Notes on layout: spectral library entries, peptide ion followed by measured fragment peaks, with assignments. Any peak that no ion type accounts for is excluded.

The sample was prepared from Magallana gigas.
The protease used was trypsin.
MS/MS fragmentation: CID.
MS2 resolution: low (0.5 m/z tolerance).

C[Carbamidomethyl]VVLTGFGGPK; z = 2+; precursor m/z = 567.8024
232.09 302 a2
260.13 342 b2
331.18 63 a3
358.26 37 y4
359.23 368 b3
360.25 78 b3 M+1
444.29 31 a4
472.29 154 b4
473.33 36 b4 M+1
505.28 41 y5
558.82 901 precursor-H2O²⁺
562.21 311 y6
563.12 51 y6 M+1
663.29 415 y7
664.35 133 y7 M+1
776.40 688 y8
777.40 264 b7
834.39 39 b8
858.42 36 y9-NH3
875.47 999 y9
876.45 416 y9 M+1
Conf.: 99%

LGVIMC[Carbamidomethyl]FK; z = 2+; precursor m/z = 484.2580
171.17 69 b2
270.22 344 b3
294.23 27 y2
383.29 167 b4
384.29 23 b4 M+1
399.34 296 y6²⁺
454.21 172 y3
455.21 34 y3 M+1
475.36 240 precursor-H2O²⁺
514.30 66 b5
515.32 23 b5 M+1
585.20 821 y4
586.17 166 y4 M+1
674.36 30 b6
698.34 999 y5
699.31 256 y5 M+1
797.34 289 y6
798.35 108 y6 M+1
821.39 29 b7
854.38 210 y7
855.40 67 y7 M+1
Conf.: 99%

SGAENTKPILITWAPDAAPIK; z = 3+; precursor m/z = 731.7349
357.40 107 y3
506.55 83 b10²⁺
535.33 62 y10²⁺
697.58 352 b13-H2O²⁺
711.49 999 y7
712.42 516 y7 M+1
742.27 339 b14²⁺
782.40 298 y8
919.29 342 b18²⁺
968.58 197 y9
969.62 149 y9 M+1
1011.53 82 b10
1069.50 79 y10
1124.68 78 b11
1225.73 72 b12
Conf.: 99%

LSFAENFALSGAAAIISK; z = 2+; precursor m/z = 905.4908
347.26 238 y3
460.38 156 y4
531.26 177 y5
532.32 66 y5 M+1
602.39 221 y6
644.33 64 b6-H2O
645.32 79 b6-NH3
662.34 85 b6
673.43 139 y7
730.46 689 y8
731.49 233 y8 M+1
791.40 97 b7-H2O
792.41 209 b7-NH3
793.41 86 b7-NH3 M+1
805.67 180 y16²⁺
809.37 106 b7
817.49 999 y9
818.48 374 y9 M+1
862.38 309 b8-H2O
896.63 155 precursor-H2O²⁺
930.54 444 y10
931.51 274 y10 M+1
975.50 121 b9-H2O
976.52 154 b9-NH3
977.45 80 b9-NH3 M+1
1001.54 751 y11
1002.56 340 y11 M+1
1062.53 133 b10-H2O
1080.48 174 b10
1081.50 99 b10 M+1
1148.61 184 y12
1208.55 84 b12
1262.68 335 y13
1263.69 182 y13 M+1
1279.54 99 b13
1333.61 65 b14-NH3
1350.55 110 b14
1351.66 83 b14 M+1
1391.70 104 y14
1392.70 80 y14 M+1
1446.70 91 b15-NH3
1462.74 62 y15
1463.70 201 b15
1464.68 150 b15 M+1
1576.78 114 b16
1577.79 89 b16 M+1
Conf.: 99%